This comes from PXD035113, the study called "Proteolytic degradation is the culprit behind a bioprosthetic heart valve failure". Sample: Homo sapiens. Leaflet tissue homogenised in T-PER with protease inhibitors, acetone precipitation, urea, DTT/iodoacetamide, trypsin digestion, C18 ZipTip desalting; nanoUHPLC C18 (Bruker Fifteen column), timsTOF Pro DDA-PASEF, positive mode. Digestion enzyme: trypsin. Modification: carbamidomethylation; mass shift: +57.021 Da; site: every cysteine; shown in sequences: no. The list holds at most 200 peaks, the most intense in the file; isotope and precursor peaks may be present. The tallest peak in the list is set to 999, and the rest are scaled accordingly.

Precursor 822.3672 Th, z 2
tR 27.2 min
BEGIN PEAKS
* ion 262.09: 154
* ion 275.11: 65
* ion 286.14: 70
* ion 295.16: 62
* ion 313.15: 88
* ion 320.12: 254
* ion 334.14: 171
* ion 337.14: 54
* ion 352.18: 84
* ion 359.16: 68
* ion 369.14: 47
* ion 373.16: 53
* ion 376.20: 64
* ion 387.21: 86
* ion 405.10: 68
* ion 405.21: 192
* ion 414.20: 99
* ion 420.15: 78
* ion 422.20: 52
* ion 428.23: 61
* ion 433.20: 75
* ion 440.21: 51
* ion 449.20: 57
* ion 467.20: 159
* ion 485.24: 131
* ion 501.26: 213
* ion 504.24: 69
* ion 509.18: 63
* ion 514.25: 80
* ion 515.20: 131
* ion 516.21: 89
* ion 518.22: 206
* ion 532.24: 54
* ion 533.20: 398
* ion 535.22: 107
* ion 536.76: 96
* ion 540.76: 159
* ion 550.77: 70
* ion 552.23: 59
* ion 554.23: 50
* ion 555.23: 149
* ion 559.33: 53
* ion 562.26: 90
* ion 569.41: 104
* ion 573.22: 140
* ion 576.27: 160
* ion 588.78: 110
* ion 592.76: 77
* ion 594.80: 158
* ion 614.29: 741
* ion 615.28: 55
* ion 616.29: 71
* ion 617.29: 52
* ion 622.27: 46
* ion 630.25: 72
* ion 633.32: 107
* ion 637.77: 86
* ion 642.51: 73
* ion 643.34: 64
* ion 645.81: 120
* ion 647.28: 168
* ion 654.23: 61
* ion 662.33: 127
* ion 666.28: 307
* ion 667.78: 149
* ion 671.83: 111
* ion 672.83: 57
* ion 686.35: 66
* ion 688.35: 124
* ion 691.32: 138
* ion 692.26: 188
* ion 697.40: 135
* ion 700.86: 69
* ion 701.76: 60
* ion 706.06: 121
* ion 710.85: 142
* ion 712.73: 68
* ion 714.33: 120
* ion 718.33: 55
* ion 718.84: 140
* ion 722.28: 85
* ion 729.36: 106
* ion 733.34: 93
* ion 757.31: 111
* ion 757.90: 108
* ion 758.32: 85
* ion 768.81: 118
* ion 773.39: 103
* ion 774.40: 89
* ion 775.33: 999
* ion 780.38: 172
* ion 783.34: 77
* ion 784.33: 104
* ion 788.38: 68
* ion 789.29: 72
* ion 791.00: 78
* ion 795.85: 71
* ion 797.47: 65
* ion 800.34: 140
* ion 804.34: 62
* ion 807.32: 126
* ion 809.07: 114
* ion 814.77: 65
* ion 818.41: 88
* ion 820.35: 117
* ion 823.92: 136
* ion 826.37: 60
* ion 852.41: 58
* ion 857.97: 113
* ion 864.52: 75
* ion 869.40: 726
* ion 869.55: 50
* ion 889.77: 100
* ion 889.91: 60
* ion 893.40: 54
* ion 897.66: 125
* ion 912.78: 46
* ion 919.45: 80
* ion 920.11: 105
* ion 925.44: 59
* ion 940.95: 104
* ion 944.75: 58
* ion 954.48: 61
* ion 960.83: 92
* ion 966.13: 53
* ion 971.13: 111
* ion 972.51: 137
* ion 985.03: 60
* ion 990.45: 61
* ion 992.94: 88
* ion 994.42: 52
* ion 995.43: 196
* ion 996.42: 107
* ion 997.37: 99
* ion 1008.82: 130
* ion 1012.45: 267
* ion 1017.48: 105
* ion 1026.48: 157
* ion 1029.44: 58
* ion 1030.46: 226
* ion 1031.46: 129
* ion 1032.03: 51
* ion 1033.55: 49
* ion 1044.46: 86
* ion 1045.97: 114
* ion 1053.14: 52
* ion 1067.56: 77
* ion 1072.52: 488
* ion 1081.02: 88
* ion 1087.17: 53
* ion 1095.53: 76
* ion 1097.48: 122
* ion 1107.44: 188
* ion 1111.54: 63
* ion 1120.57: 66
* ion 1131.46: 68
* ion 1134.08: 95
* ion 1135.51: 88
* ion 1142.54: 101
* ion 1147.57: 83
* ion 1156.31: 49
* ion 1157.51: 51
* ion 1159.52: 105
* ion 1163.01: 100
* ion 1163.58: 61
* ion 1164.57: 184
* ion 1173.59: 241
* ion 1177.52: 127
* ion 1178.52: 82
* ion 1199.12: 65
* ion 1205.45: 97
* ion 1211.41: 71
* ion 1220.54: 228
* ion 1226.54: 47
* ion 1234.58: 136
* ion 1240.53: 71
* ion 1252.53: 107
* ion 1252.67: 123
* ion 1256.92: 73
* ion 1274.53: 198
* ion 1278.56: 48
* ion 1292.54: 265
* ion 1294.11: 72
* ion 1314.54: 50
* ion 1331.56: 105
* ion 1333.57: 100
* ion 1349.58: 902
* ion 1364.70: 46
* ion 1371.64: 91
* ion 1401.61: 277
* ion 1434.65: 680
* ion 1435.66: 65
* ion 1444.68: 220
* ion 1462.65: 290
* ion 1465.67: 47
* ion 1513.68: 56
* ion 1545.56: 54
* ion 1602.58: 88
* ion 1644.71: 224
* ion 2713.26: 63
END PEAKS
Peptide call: EIKDECPSAFDGLY 0.99
PTMs: only the fixed ones; Backbone bonds with an ion: 8 of 13; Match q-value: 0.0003; Protein's organism: Homo sapiens; Peptide ends: one end was not made by the enzyme
Fragment matches: 286.14 = internal-DGL, 295.16 = y2, 320.12 = internal-FDG, 352.18 = y3, 449.20 = y4-H2O, 518.22 = internal-PSAFD, 533.20 = internal-KDEC, 637.77 = b11-H2O++, 666.28 = b12-H2O++, 757.31 = b6-H2O, 758.32 = b6-H2O isotope, 775.33 = b6, 869.40 = y8, 1012.45 = b9-H2O, 1029.44 = y9, 1030.46 = b9, 1031.46 = b9 isotope, 1159.52 = b10-H2O, 1177.52 = b10, 1178.52 = b10 isotope, 1274.53 = b11-H2O, 1292.54 = b11, 1331.56 = b12-H2O, 1349.58 = b12, 1401.61 = y12, 1434.65 = a13, 1435.66 = a13 isotope, 1462.65 = b13